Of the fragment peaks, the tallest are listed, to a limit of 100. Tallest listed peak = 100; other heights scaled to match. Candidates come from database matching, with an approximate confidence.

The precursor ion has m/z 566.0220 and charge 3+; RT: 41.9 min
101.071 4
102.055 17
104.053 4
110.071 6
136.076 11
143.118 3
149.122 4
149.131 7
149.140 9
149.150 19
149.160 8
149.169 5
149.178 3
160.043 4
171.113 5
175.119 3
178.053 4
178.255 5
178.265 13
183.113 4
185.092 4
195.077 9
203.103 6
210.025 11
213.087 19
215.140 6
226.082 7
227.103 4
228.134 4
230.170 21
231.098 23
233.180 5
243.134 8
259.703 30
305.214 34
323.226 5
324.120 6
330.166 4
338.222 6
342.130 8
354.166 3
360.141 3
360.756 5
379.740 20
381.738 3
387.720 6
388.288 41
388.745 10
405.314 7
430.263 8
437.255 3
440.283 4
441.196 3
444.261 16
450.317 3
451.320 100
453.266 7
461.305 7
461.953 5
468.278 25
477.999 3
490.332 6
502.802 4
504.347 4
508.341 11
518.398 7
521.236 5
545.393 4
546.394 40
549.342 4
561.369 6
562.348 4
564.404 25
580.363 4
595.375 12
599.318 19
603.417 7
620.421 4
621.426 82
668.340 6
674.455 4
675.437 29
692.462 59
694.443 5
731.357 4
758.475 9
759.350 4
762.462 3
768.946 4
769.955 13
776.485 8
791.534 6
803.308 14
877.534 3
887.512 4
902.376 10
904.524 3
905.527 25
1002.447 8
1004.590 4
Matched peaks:
y1 +K[TMTpro] 451.320
y2 +L 564.404
y3 +G 621.426
y4 +A 692.462
y5 +V 791.534
b2 +K[TMTpro]I 546.394
b3 +E 675.437
b3^2 338.222
b4 +T 776.485
b4^2 388.745
b5 +E 905.527
b5^2 453.266
b6 +V 1004.590
b6^2 502.802
y3-H2O 603.417
y4-H2O 674.455
b4-H2O 758.475
b4-H2O^2 379.740
b5-H2O 887.512
b5-H2O^2 444.261
a1 405.314
a2 518.398
a5 877.534
internal VA-CO 143.118
internal VA 171.113
internal ET-CO 203.103
internal ET-H2O 213.087
internal IE-CO 215.140
internal VAG 228.134
internal ET 231.098
internal IE 243.134
internal TEV 330.166
internal ETE-H2O 342.130
internal ETE 360.141
E immonium 102.055
cleaved tag 305.214
Candidate peptides:
  K[TMTpro]IETEVAGLK[TMTpro]	95%
Elemental formula: C64[13C]14H136N14[15N]4O22
Precursor mass error: +0.8 ppm
Matched intensity: 56%
Protein's organism: Mus musculus
Order taken from the database: K1-I2

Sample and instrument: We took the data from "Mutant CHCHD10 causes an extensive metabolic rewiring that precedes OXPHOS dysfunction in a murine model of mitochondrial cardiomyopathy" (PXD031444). Organism of origin: Mus musculus. Sample details: material: heart. Digestion was done with trypsin. Instrument: Orbitrap Fusion Lumos, HCD.